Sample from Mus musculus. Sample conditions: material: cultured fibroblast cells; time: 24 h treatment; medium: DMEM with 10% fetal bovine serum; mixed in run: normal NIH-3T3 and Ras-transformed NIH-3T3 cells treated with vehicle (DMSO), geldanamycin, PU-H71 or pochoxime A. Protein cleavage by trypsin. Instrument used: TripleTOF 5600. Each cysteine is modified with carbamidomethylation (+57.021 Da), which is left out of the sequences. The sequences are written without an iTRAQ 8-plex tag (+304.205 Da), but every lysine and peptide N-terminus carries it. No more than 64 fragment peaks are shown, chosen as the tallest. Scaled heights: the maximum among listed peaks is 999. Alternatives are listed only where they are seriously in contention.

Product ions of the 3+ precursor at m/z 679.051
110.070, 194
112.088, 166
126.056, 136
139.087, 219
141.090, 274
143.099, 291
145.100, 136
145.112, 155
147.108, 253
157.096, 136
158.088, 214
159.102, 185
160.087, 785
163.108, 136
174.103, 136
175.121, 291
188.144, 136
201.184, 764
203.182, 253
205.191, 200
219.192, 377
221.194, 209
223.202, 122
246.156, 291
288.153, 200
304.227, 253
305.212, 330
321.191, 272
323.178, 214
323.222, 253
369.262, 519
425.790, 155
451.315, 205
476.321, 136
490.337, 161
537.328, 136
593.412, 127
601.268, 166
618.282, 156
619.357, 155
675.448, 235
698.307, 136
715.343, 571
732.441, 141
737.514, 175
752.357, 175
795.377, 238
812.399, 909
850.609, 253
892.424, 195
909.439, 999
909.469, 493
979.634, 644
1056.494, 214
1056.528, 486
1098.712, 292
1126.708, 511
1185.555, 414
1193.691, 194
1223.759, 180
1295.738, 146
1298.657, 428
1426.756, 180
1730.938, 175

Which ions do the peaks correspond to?
175.121  y1
246.156  y2
618.282  y5
715.343  y6
812.399  y7
909.439  y8
1056.494  y9
1185.555  y10
1298.657  y11
737.514  b1
369.262  b1²⁺
850.609  b2
979.634  b3
1126.708  b4
1223.759  b5
601.268  y5-NH3
698.307  y6-NH3
795.377  y7-NH3
892.424  y8-NH3
1098.712  a4
112.088  Imm-R-NH3
305.212  cleaved tag

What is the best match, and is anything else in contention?
#1 KIEFPPPNEEAR 0.99

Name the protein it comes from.
26S proteasome regulatory subunit 8 (Psmc5, P62196), residues 314 to 325.

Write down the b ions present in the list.
b1, b2, b3, b4 and b5.

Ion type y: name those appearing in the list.
y1, y2, y5, y6, y7, y8, y9, y10 and y11.